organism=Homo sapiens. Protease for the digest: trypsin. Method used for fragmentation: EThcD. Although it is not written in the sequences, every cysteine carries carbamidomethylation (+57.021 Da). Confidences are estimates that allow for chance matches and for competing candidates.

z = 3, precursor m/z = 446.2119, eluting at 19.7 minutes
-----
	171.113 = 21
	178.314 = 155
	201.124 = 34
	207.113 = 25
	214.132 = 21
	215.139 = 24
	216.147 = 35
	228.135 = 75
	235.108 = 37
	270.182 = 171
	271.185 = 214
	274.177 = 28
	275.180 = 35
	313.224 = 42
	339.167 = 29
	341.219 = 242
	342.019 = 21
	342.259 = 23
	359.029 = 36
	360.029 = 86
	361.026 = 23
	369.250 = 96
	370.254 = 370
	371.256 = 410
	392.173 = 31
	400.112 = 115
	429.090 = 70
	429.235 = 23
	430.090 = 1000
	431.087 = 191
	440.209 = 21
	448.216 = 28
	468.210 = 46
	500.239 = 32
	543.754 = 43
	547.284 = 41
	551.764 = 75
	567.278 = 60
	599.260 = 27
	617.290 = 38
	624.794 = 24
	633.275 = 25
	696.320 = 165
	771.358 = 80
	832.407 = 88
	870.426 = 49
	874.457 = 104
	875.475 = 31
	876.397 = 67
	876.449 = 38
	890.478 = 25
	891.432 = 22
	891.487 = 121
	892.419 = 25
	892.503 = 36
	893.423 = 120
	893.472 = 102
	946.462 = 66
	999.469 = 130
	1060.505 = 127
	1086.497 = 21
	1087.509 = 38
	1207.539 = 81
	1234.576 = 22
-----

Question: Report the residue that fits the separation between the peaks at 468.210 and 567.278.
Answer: A difference of 99.068 is observed; it matches valine (V), residue mass 99.068.

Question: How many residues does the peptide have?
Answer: Peptide length = 11 residues.

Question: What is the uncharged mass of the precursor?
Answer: 1335.614 Da [(m/z − 1.00728) × 3].

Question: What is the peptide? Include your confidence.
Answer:
1. SFSEVELHNM[Oxidation]K - confident

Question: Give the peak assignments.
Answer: y9^2+ 551.76, z3 392.17, z6 771.36, z7 870.43, z8 999.47, z8^2+ 500.24, z9 1086.50, z9^2+ 543.75, z10^2+ 617.29, b2 235.11, c3 339.17, c4 468.21, c5 567.28, c6 696.32, c8 946.46, c9 1060.51, c10 1207.54, z9+H 1087.51, z10+H 1234.58, a2 207.11, precursor-H2O^3+ 440.21

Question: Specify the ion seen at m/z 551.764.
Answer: The signal at m/z 551.764 corresponds to y9^2+, namely the last 9 residues (SEVELHNMK), charge 2+.

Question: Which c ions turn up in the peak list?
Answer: c3, c4, c5, c6, c8, c9 and c10.